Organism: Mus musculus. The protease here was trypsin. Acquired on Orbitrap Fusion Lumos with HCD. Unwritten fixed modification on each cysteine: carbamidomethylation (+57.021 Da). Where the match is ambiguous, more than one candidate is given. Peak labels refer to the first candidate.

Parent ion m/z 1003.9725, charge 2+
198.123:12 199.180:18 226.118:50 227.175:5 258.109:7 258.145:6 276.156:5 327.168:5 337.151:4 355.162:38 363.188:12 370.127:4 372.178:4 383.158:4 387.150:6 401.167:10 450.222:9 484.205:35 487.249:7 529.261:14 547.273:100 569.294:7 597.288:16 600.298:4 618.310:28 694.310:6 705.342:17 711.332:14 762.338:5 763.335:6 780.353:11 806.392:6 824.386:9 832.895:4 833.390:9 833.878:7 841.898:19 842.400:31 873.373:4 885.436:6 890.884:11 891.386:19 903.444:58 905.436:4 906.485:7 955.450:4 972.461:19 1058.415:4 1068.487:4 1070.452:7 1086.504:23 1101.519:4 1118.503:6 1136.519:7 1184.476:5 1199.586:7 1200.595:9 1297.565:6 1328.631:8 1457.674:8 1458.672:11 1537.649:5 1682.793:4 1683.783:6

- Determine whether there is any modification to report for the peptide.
  Yes, namely phosphorylation on S9.

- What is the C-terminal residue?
  Lysine (K)

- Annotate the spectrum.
  198.123 = internal PQ-CO, 199.180 = a2, 226.118 = internal PQ, 227.175 = b2, 258.109 = internal QE, 258.145 = y2-H2O, 276.156 = y2, 337.151 = internal PQE-H2O, 355.162 = internal PQE, 363.188 = y3, 372.178 = internal EEL, 387.150 = internal QEE, 401.167 = internal PSSE, 450.222 = y4, 484.205 = internal PQEE, 529.261 = y5-H2O, 547.273 = y5, 597.288 = internal PQEEL, 600.298 = y6-H2O, 618.310 = y6, 705.342 = y7, 711.332 = internal PQEELN, 806.392 = y8, 841.898 = y16-H3PO4++, 842.400 = y16-H3PO4++ M+1, 885.436 = y9-H2O, 890.884 = y16++, 891.386 = y16++ M+1, 903.444 = y9, 972.461 = y10-H3PO4, 1070.452 = y10, 1184.476 = y11, 1199.586 = y12-H3PO4, 1200.595 = y12-H3PO4 M+1, 1297.565 = y12, 1328.631 = y13-H3PO4, 1457.674 = y14-H3PO4, 1458.672 = y14-H3PO4 M+1, 1537.649 = y14-H2O, 1682.793 = y16-H3PO4, 1683.783 = y16-H3PO4 M+1

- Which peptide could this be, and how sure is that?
  IIPQEELNS[Phospho]PTSAPSSEK
How sure: 99%

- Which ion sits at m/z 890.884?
  Identity of m/z 890.884: y16++ - the last 16 residues (PQEELNSPTSAPSSEK), charge 2+.